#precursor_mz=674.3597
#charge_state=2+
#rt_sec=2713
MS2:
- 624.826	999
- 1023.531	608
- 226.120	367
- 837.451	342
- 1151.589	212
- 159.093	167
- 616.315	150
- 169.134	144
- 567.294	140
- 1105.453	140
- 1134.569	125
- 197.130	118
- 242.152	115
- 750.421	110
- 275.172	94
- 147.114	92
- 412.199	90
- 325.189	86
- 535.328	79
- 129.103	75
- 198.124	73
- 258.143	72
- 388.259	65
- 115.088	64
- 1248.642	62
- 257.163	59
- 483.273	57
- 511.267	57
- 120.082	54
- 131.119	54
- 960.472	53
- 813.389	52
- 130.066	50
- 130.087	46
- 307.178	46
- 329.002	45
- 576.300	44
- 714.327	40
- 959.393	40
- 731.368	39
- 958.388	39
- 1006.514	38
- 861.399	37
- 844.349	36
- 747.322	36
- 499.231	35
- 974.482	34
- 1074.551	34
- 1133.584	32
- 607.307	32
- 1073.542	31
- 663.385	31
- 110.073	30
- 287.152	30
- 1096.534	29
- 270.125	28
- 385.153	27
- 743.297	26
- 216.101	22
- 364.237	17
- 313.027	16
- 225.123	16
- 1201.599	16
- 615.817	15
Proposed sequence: VPQWSSQFLQK
Conf.: 0.99
Modified residues: none; Molecular formula: C63H94N16O17; Calculated monoisotopic mass: 1346.6983 Da; Precursor error: +4.9 ppm; Bonds covered: 10 of 10; From protein: Abasic site processing protein HMCES (HMCES, Q96FZ2); Location: 311-321; Neutral mass: 1346.705 Da
Fragment assignments:
mz,ion
120.082,imm(F)
129.103,y1-H2O
130.087,y1-NH3
147.114,y1
159.093,imm(W)
169.134,a2
197.130,b2
198.124,PQ-CO internal
216.101,SQ internal
226.120,PQ internal
242.152,LQ internal
257.163,y2-H2O
258.143,y2-NH3
275.172,y2
307.178,b3-H2O
325.189,b3
388.259,y3
412.199,PQW internal
483.273,a4
499.231,PQWS internal
511.267,b4
535.328,y4
567.294,y9-H2O++
576.300,y9++
615.817,y10-H2O++
616.315,y10-NH3++
624.826,y10++
663.385,y5
714.327,PQWSSQ internal
750.421,y6
813.389,b7
837.451,y7
960.472,b8
1006.514,y8-NH3
1023.531,y8
1073.542,b9
1074.551,b9 iso1
1133.584,y9-H2O
1134.569,y9-NH3
1151.589,y9
1201.599,b10
1248.642,y10

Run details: Taxon: Homo sapiens. Fragmented by HCD.